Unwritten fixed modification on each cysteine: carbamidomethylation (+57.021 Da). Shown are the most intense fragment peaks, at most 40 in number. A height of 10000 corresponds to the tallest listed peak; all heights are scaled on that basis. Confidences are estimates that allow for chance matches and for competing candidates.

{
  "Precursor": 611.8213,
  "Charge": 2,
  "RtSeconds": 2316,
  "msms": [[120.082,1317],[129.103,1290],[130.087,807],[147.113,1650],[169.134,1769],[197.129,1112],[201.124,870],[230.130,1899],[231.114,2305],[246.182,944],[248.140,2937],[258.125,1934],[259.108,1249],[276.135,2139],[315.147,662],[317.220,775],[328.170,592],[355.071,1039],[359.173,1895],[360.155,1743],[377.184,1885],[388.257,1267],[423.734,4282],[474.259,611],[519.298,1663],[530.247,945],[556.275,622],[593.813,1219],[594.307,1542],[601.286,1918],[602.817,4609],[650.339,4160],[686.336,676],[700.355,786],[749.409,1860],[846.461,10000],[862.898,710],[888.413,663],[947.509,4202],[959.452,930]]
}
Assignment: QFTPVMMAAVK
Match probability: 99%
PTMs: none
Chemical formula: C55H91N13O14S2
Theoretical neutral mass: 1221.6250 Da
Mass error: +2.5 ppm
Species: Homo sapiens
Precursor neutral mass: 1221.628 Da
Stretches of unproven order: Q1-F2
Labelled peaks:
846.46  y(8)
602.82  parent-H2O²⁺
423.73  y(8)²⁺
947.51  y(9)
650.34  y(6)
248.14  a(2)
276.14  b(2)
258.13  b(2)-H2O
601.29  internal PVMMAA
359.17  b(3)-H2O
377.18  b(3)
749.41  y(7)
169.13  internal PV-CO
360.16  b(3)-NH3
519.30  y(5)
147.11  y(1)
120.08  immonium F
129.10  y(1)-H2O
388.26  y(4)
259.11  b(2)-NH3
197.13  internal PV
530.25  internal PVMMA
246.18  y(2)
959.45  b(9)-H2O
130.09  y(1)-NH3
317.22  y(3)
686.34  b(6)-H2O
888.41  b(8)-H2O
556.28  b(5)-NH3
474.26  y(9)²⁺
328.17  internal PVM

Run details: The sample material stems from Homo sapiens. For these spectra the fragmentation method was HCD.